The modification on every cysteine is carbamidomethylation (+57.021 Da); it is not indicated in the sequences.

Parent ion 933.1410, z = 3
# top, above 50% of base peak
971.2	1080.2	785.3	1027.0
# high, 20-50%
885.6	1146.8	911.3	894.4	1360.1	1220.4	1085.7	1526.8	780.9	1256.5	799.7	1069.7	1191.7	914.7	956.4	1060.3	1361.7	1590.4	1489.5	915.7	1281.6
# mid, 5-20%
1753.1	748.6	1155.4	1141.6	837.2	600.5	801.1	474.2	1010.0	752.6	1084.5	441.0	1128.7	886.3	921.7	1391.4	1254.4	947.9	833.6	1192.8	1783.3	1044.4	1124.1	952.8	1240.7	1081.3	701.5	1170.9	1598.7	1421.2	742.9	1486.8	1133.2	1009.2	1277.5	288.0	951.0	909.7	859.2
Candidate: TLAENLENAAPLAEGQDVIM[+15.9949]TLENPK
Certainty: fairly high, 90%
Competing matches: none close
Formula: C119H197N31O44S
Calculated mass: 2796.3851 Da
Mass error: +5.7 ppm
Share of listed intensity explained: 21%
Bond coverage: 9 of 25
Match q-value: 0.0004
Protein: Dihydroxy-acid dehydratase (ilvD, A0A2T5IEG6)
Measured neutral mass: 2796.401 Da
Residues whose order the peaks leave open: T1-A3, E4-A9, E14-D17, V18-E23, P25-K26
Peak assignments: 885.6 [y16++]; 1146.8 [b22-H2O++]; 1220.4 [b23++]; 780.9 [y14++]; 1256.5 [y23++]; 956.4 [b9]; 1060.3 [y9]; 1489.5 [y13]; 837.2 [y15++]; 921.7 [y17++]; 947.9 [y18-H2O++]; 1277.5 [b24++]

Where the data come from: Origin (species): Trichococcus patagoniensis. Conditions of this sample: strain: DSM 18806T; material: cells; treatment: growth at 0 °C; extract: French press lysate, in-gel tryptic digest; fraction: gel slice b. Protease for the digest: trypsin. The instrument was LTQ Orbitrap, and the fragmentation method was CID. Fragment masses are of low resolution, good to about 0.5 m/z.